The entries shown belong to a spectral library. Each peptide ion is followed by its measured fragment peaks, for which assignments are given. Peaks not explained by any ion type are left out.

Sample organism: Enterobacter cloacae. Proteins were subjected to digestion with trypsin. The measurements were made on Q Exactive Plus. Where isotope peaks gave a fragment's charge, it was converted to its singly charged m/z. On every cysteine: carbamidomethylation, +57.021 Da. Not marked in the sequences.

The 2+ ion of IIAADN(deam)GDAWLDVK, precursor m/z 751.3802
[115.087, 6] = int AA-CO
[129.103, 8] = y1-H2O
[130.087, 2] = y1-NH3
[143.082, 6] = int AA
[147.113, 9] = y1
[157.134, 5] = int IA-CO
[159.092, 4] = Imm-W
[185.129, 8] = int IA
[199.181, 100] = a2
[227.176, 51] = b2
[246.182, 11] = y2
[256.167, 3] = int IAA
[298.213, 19] = b3
[361.209, 11] = y3
[474.294, 14] = y4
[660.371, 14] = y5
[731.409, 12] = y6
[846.432, 3] = y7
[903.462, 22] = y8
[1018.488, 19] = y9
[1133.511, 27] = y10
[1204.550, 29] = y11
[1275.588, 88] = y12
Confidence: almost certain, 99%